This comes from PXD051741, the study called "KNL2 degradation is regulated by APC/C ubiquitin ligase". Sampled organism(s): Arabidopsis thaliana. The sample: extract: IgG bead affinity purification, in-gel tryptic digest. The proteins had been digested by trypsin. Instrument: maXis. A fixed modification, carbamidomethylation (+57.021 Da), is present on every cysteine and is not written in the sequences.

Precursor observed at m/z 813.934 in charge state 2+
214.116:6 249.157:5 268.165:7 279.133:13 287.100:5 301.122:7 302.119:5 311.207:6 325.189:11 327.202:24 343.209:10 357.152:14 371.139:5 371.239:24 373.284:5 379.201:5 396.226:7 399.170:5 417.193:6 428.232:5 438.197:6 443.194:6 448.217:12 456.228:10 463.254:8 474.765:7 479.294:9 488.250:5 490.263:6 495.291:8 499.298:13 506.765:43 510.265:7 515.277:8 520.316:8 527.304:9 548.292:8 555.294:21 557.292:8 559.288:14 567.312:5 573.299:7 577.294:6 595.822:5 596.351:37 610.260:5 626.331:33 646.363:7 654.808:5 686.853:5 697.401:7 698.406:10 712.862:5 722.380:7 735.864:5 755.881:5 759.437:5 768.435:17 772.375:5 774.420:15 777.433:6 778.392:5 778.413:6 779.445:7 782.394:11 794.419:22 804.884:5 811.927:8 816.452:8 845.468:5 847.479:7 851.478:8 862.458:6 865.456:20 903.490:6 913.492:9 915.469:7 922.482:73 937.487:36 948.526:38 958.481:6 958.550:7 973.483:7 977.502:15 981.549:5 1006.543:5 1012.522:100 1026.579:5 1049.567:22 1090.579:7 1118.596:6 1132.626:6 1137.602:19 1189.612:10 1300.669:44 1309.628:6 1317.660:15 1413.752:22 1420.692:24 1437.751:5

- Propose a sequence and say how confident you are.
  NVIYSIYQFQPVR, almost certain

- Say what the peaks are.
  b2	214.12
b3	327.20
y3	371.24
y6-NH3 2+	379.20
b4	490.26
y4	499.30
b5-H2O	559.29
b5	577.29
y5	646.36
y6	774.42
y7	937.49
y9	1137.60
y10	1300.67
y11	1413.75

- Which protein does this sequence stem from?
  Protein translocase subunit SECA1, chloroplastic (SECA1, Q9SYI0), residues 970 to 982 (shared; other genes: 5).

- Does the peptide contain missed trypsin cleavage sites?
  Count: 0.

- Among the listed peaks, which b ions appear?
  b2, b3, b4 and b5.

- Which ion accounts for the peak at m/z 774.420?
  What appears at m/z 774.420 is y6, namely the last 6 residues (QFQPVR), charge 1+.